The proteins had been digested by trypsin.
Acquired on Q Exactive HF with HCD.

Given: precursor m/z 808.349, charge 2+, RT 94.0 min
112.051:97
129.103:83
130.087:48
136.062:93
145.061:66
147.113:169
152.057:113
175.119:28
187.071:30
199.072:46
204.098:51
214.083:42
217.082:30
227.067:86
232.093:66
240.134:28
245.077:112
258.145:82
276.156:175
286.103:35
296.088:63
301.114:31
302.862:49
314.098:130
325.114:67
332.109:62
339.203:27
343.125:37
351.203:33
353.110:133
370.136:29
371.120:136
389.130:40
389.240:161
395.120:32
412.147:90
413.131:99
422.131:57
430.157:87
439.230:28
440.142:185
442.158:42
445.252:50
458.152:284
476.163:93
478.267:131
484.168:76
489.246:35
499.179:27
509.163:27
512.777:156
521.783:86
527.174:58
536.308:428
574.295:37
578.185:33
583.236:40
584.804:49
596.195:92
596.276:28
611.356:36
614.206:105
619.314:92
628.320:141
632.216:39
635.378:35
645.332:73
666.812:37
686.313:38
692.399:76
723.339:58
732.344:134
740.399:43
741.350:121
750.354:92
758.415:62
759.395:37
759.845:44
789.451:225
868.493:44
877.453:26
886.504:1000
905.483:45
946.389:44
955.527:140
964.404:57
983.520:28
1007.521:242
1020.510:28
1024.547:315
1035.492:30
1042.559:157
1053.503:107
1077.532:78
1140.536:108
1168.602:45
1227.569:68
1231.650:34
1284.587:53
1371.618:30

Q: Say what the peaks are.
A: y8 at 886.50 | y4 at 536.31 | b5-H2O at 458.15 | y7 at 789.45 | y2 at 276.16 | y1 at 147.11 | y3 at 389.24 | y10-H3PO4 at 1042.56 | y9-H3PO4 at 955.53 | b4-H2O at 371.12 | y9-H3PO4 2+ at 478.27 | b3-H2O at 314.10 | b2 at 245.08 | y10 at 1140.54 | y9 at 1053.50 | b5 at 476.16 | b2-H2O at 227.07 | y10-H3PO4 2+ at 521.78 | y1-H2O at 129.10 | y2-H2O at 258.15 | y6 at 692.40 | y11 at 1227.57 | internal-SG at 145.06 | internal-SGS at 232.09 | b3 at 332.11 | y12 at 1284.59 | y1-NH3 at 130.09 | y8-H2O at 868.49 | internal-SGS-H2O at 214.08 | b4 at 389.13 | b7-H3PO4 at 632.22 | y13 2+ at 686.31 | internal-PPGVFL at 611.36 | y5 at 635.38 | internal-PPGV at 351.20 | y9-H2O at 1035.49 | y13 at 1371.62 | a2 at 217.08

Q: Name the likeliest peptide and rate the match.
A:
1. EDSGSSS(+79.97)PPGVFLEK, probability 99%

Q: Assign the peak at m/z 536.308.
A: The peak at m/z 536.308 belongs to y4, i.e. the last 4 residues (FLEK), charge 1+.

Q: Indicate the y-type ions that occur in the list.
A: y1, y2, y3, y4, y5, y6, y7, y8, y9, y10, y11, y12 and y13.

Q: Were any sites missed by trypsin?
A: The peptide contains none.